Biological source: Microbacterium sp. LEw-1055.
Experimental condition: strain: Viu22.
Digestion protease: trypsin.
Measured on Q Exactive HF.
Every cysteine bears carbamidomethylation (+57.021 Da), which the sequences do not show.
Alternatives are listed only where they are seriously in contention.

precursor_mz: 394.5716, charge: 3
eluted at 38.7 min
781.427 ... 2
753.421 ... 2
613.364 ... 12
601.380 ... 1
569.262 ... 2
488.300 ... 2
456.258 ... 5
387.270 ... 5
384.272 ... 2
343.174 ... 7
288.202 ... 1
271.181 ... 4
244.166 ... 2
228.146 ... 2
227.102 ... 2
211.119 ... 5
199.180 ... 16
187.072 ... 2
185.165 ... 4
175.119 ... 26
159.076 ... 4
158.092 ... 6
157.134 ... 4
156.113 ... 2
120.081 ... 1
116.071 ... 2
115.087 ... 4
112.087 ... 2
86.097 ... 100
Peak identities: y1 at 175.119, y2 at 288.202, y3 at 387.270, y5 at 613.364, y1-NH3 at 158.092, y2-NH3 at 271.181, a2 at 199.180, int. PE at 227.102, int. AR at 228.146, int. ARD at 343.174, int. LARD at 456.258, immonium L/I at 86.097, immonium R-NH3 at 112.087
Peptide matches:
- LLARDPEVLR	90%
Elemental formula: C52H92N16O15; Bond coverage: 4 of 9; Order not shown by the fragments: L1-D5, P6-E7